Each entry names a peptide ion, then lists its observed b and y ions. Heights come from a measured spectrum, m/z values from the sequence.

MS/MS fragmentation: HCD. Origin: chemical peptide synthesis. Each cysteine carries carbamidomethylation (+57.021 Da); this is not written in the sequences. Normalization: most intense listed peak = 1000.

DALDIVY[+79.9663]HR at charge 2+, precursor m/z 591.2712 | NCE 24
175.119 (70) <y1>
187.071 (380) <b2>
300.155 (230) <b3>
312.178 (100) <y2>
327.642 (10) <y4++>
384.184 (140) <y5++>
415.182 (660) <b4>
441.697 (340) <y6++>
498.239 (780) <y7++>
528.266 (220) <b5>
533.758 (230) <y8++>
555.208 (490) <y3>
627.335 (70) <b6>
654.276 (1000) <y4>
767.360 (490) <y5>
870.365 (20) <b7>
882.387 (820) <y6>
995.471 (110) <y7>
1007.423 (20) <b8>

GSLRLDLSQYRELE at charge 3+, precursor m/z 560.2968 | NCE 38
145.061 (60) <b2>
148.060 (420) <y1>
261.145 (50) <y2>
321.682 (40) <b6++>
378.224 (20) <b7++>
414.246 (140) <b4>
421.740 (30) <b8++>
527.330 (50) <b5>
546.288 (160) <y4>
642.357 (1000) <b6>
645.352 (210) <b11++>
709.352 (510) <y5>
709.873 (220) <b12++>
711.373 (60) <y11++>
755.441 (210) <b7>
766.415 (30) <b13++>
767.915 (50) <y12++>
837.410 (220) <y6>
842.473 (70) <b8>
924.442 (130) <y7>
970.532 (40) <b9>
1037.526 (10) <y8>

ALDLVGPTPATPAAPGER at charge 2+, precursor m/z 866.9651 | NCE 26
175.119 (20) <y1>
185.128 (10) <b2>
300.155 (310) <b3>
413.239 (370) <b4>
458.236 (280) <y4>
483.754 (120) <y10++>
512.308 (330) <b5>
529.273 (60) <y5>
569.329 (180) <b6>
582.804 (130) <y12++>
611.315 (250) <y13++>
660.849 (140) <y14++>
697.363 (340) <y7>
717.391 (20) <y15++>
767.430 (70) <b8>
798.410 (100) <y8>
935.520 (30) <b10>
966.500 (400) <y10>
1036.567 (90) <b11>
1164.601 (560) <y12>
1221.622 (1000) <y13>
1275.694 (70) <b14>
1320.691 (130) <y14>

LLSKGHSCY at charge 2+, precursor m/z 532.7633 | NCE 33
182.081 (143) <y1>
227.175 (208) <b2>
342.112 (143) <y2>
376.163 (26) <y6++>
419.679 (169) <y7++>
429.144 (65) <y3>
442.226 (91) <b8++>
476.221 (208) <y8++>
499.324 (13) <b5>
566.203 (78) <y4>
623.224 (208) <y5>
636.383 (78) <b6>
723.415 (78) <b7>
751.319 (143) <y6>
838.351 (1000) <y7>
883.445 (13) <b8>
951.435 (195) <y8>

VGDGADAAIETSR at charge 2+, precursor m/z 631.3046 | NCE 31
157.097 (160) <b2>
175.119 (90) <y1>
272.124 (190) <b3>
329.146 (90) <b4>
363.199 (220) <y3>
400.183 (90) <b5>
492.241 (450) <y4>
515.210 (90) <b6>
553.260 (20) <y11++>
581.770 (90) <y12++>
586.247 (40) <b7>
605.325 (610) <y5>
657.284 (60) <b8>
676.362 (800) <y6>
747.400 (730) <y7>
770.368 (20) <b9>
862.427 (1000) <y8>
933.464 (250) <y9>
990.485 (330) <y10>
1087.490 (20) <b12>
1105.512 (210) <y11>
1162.533 (400) <y12>

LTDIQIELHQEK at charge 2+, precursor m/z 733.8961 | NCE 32
147.113 (100) <y1>
215.139 (280) <b2>
276.155 (70) <y2>
330.166 (1000) <b3>
404.214 (190) <y3>
443.250 (150) <b4>
448.745 (20) <y7++>
512.775 (90) <y8++>
541.273 (580) <y4>
569.317 (130) <y9++>
571.309 (180) <b5>
626.830 (160) <y10++>
654.357 (400) <y5>
677.354 (230) <y11++>
684.393 (40) <b6>
783.400 (710) <y6>
813.435 (60) <b7>
896.484 (910) <y7>
926.519 (30) <b8>
1024.542 (670) <y8>
1063.578 (30) <b9>
1137.626 (220) <y9>
1191.637 (30) <b10>
1252.653 (450) <y10>
1320.679 (50) <b11>
1353.701 (100) <y11>

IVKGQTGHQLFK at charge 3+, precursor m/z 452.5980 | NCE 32
147.113 (310) <y1>
213.160 (170) <b2>
294.181 (370) <y2>
336.695 (50) <y5++>
365.206 (20) <y6++>
407.265 (120) <y3>
411.235 (30) <b8++>
415.730 (40) <y7++>
475.264 (180) <b9++>
479.759 (20) <y8++>
508.270 (320) <y9++>
531.806 (40) <b10++>
535.324 (140) <y4>
572.317 (1000) <y10++>
621.851 (300) <y11++>
672.383 (90) <y5>
729.404 (150) <y6>
821.463 (20) <b8>
830.452 (210) <y7>
949.521 (40) <b9>
958.510 (30) <y8>
1015.532 (370) <y9>

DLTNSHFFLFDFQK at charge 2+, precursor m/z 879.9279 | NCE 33
147.113 (760) <y1>
229.118 (750) <b2>
275.171 (470) <y2>
330.166 (310) <b3>
422.240 (1000) <y3>
444.209 (50) <b4>
481.722 (40) <b8++>
531.241 (260) <b5>
537.267 (610) <y4>
611.798 (30) <b10++>
614.811 (200) <y9++>
658.327 (130) <y10++>
668.300 (620) <b6>
669.312 (220) <b11++>
684.335 (570) <y5>
715.349 (170) <y11++>
765.872 (350) <y12++>
797.419 (370) <y6>
815.368 (630) <b7>
822.414 (160) <y13++>
944.488 (620) <y7>
962.437 (600) <b8>
1075.521 (600) <b9>
1091.556 (640) <y8>
1222.589 (230) <b10>
1228.615 (360) <y9>
1315.647 (200) <y10>
1337.616 (600) <b11>
1429.690 (130) <y11>
1484.684 (160) <b12>
1530.738 (80) <y12>
1612.743 (70) <b13>

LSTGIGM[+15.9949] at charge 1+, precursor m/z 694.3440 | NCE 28
166.053 (110) <y1>
201.123 (40) <b2>
223.075 (570) <y2>
336.159 (290) <y3>
359.193 (590) <b4>
393.180 (460) <y4>
472.277 (890) <b5>
494.228 (1000) <y5>
529.298 (250) <b6>
581.260 (200) <y6>

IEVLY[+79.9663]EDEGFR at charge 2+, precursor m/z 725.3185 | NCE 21
175.119 (60) <y1>
243.134 (560) <b2>
322.187 (20) <y2>
342.202 (410) <b3>
379.209 (80) <y3>
455.286 (120) <b4>
508.251 (60) <y4>
554.721 (110) <y8++>
604.255 (1000) <y9++>
623.278 (60) <y5>
668.776 (110) <y10++>
698.316 (100) <b5>
752.321 (170) <y6>
827.359 (30) <b6>
942.386 (30) <b7>
995.351 (450) <y7>
1071.428 (40) <b8>
1108.435 (500) <y8>
1207.503 (380) <y9>
1275.518 (30) <b10>
1336.546 (30) <y10>

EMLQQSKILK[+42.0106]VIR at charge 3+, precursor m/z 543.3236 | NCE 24
175.119 (50) <y1>
261.090 (130) <b2>
279.192 (60) <y4++>
288.203 (80) <y2>
335.734 (160) <y5++>
387.271 (230) <y3>
456.324 (130) <y7++>
499.840 (490) <y8++>
557.377 (390) <y4>
563.869 (810) <y9++>
627.898 (690) <y10++>
670.461 (280) <y5>
684.440 (1000) <y11++>
749.961 (100) <y12++>
783.545 (100) <y6>
845.419 (20) <b7>

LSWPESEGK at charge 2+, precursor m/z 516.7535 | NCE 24
201.123 (180) <b2>
204.134 (20) <y2>
323.656 (30) <y6++>
387.203 (40) <b3>
416.695 (520) <y7++>
420.209 (30) <y4>
460.211 (20) <y8++>
549.251 (20) <y5>
646.304 (1000) <y6>
832.384 (280) <y7>
919.416 (190) <y8>

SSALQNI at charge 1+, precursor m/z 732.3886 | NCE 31
132.102 (114) <y1>
175.071 (38) <b2>
246.108 (1000) <b3>
246.145 (165) <y2>
359.193 (583) <b4>
374.203 (203) <y3>
487.251 (89) <b5>
601.294 (76) <b6>